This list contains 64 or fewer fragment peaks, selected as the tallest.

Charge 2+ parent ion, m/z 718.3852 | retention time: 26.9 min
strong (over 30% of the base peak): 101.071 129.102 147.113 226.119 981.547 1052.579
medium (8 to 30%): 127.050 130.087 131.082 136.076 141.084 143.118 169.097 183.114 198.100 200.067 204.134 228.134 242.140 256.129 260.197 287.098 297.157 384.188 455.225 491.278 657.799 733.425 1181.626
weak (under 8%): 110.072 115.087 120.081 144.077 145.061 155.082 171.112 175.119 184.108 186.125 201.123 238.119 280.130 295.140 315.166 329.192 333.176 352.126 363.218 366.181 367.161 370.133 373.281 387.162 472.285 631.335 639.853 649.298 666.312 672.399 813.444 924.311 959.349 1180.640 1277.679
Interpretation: [+57.0215]-TPQAPASANLVGPR (0.80); else something else (0.20)
Observed mass: 1434.756 Da
Fragment assignments:
- 981.547: y10
- 101.071: Imm-Q
- 1052.579: y11
- 297.157: internal PQA
- 131.082: a1
- 384.188: b3
- 228.134: a2
- 455.225: b4
- 256.129: b2
- 491.278: y10(2+)
- 813.444: y8
- 329.192: y3
- 175.119: y1
- 367.161: b3-NH3
- 1180.640: y12
- 238.119: b2-H2O
- 1277.679: y13
- 366.181: b3-H2O

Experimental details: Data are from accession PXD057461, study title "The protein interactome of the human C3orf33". The sample under study is from Homo sapiens. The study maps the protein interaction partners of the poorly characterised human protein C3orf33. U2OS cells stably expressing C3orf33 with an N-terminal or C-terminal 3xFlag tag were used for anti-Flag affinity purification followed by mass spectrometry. Digest: trypsin. Run on Q Exactive.